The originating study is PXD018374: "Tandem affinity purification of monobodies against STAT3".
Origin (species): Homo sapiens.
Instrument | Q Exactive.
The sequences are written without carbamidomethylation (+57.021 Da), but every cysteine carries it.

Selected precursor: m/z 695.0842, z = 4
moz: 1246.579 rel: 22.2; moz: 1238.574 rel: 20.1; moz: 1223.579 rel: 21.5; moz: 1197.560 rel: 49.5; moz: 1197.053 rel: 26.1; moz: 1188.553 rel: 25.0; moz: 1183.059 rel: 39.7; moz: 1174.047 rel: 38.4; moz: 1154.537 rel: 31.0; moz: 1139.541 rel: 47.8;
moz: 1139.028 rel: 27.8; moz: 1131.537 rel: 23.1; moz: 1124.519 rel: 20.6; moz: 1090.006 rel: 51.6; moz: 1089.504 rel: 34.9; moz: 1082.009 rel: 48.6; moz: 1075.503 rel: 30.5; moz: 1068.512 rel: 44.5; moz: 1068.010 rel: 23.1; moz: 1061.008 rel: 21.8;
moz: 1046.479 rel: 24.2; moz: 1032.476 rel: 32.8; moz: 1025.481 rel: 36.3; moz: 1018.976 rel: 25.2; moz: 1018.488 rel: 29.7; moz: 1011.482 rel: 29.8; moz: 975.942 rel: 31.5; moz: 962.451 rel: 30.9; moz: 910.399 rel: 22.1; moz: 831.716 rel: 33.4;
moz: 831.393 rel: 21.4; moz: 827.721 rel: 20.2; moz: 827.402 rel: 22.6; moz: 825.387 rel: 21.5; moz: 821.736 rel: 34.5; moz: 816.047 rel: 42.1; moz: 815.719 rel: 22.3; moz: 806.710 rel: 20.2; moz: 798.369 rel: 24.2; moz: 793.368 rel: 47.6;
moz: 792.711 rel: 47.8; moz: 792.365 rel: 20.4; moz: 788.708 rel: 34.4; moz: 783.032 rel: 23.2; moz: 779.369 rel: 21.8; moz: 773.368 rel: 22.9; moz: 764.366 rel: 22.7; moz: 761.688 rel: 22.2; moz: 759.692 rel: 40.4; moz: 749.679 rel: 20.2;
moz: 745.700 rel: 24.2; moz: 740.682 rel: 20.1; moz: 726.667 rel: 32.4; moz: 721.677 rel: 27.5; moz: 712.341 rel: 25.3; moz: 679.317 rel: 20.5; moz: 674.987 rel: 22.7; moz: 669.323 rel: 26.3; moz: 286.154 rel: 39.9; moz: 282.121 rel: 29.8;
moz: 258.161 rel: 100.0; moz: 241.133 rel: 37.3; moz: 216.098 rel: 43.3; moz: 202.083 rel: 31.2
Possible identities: none found
Measured neutral mass: 2776.308 Da